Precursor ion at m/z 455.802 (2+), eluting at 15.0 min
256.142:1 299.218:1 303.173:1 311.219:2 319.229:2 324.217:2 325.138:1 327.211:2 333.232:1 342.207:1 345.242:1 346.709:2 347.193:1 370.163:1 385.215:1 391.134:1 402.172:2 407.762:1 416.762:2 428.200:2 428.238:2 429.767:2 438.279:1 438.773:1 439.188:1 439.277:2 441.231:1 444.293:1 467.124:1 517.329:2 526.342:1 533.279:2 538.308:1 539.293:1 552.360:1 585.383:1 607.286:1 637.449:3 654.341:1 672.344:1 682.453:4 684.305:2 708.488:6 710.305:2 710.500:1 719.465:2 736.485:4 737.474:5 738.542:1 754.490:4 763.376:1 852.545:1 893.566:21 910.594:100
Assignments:
mz,ion
754.490,y7
327.211,b3 +RGL
552.360,b5 +KP
333.232,b6^2 +L
736.485,b7 +A
737.474,y7-17
438.279,b4-17
324.217,b6-18^2
719.465,b7-17
299.218,a3
708.488,a7
910.594,prec
Potential peptides:
1. RGLKPLAR | highly likely
PTMs: none | Theoretical neutral mass: 909.5872 Da | Backbone bonds with an ion: 5 of 7 | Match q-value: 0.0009 | Protein: Acetyl-CoA acetyltransferase (CCNA_00544, A0A0H3C5Q0) | Protein's organism: Caulobacter vibrioides | Residues the ladder does not order: G2-L3, K4-P5

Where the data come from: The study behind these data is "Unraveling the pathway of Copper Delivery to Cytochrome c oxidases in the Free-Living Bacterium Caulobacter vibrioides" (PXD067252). The origin of the sample is Caulobacter vibrioides NA1000. The sample: strain: NA1000; material: whole cells. The sample was digested using trypsin. Instrument: timsTOF Pro.